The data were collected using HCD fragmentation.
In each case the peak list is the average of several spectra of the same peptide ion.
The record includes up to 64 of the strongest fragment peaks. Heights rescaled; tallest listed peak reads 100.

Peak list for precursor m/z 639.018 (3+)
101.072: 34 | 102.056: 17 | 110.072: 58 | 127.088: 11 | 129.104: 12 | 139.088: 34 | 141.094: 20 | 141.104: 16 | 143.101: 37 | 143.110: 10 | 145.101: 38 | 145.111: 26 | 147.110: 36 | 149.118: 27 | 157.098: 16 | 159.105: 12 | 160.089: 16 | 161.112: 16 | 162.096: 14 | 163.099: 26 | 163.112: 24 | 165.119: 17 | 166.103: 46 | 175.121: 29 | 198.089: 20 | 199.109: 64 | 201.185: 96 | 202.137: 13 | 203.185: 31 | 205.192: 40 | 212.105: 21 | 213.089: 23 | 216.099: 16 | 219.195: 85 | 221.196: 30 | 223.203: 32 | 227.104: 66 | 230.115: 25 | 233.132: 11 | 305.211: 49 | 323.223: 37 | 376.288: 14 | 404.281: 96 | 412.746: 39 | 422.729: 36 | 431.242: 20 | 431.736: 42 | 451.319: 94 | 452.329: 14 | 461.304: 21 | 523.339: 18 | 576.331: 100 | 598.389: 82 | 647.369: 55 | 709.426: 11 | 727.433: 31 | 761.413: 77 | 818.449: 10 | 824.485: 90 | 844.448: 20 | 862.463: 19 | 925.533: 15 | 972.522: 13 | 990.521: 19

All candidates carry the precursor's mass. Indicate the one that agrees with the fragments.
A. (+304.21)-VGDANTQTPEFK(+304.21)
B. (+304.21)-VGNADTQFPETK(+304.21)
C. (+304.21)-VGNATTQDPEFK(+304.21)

Option A. For the b and y ions, the match counts are 13 for A, 7 for B and 7 for C.

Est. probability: 0.99
Fragment assignments: [(101.072, "immonium Q"), (102.056, "immonium E"), (305.211, "tag ion"), (376.288, "a1"), (404.281, "b1"), (412.746, "y4++"), (451.319, "y1"), (452.329, "y1 isotope"), (461.304, "b2"), (576.331, "b3"), (598.389, "y2"), (647.369, "b4"), (709.426, "y3-H2O"), (727.433, "y3"), (761.413, "b5"), (824.485, "y4"), (844.448, "b6-H2O"), (862.463, "b6"), (925.533, "y5"), (990.521, "b7")]